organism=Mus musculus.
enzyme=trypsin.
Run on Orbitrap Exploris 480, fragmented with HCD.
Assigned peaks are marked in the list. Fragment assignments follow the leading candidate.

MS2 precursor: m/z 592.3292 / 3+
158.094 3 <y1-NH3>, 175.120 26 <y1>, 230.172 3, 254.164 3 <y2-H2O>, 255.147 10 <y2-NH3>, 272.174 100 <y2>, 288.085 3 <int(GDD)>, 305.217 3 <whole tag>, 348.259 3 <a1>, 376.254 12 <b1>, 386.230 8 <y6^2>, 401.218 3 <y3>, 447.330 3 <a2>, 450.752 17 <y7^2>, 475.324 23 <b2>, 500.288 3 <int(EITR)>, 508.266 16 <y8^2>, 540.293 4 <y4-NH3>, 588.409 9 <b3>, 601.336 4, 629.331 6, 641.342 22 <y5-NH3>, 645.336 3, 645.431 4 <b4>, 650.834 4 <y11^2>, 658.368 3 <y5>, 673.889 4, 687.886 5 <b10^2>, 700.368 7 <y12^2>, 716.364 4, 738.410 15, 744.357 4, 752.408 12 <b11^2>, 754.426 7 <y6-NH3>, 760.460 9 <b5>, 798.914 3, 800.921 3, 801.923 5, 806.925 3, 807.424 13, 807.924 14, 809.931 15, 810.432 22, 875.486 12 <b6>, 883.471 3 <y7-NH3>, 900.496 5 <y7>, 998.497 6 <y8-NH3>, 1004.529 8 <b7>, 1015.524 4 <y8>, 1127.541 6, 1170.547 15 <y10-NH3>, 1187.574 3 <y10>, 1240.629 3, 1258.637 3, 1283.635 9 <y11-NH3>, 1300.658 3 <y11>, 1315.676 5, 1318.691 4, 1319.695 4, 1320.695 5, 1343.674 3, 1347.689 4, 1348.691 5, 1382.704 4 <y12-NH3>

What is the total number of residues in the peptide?
Number of residues: 13.

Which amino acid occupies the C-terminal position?
Arginine (R).

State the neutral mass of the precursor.
1773.966 Da [(m/z − 1.00728) × 3].

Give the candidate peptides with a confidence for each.
[+304.2071]-AVLGDDEITREPR, 99%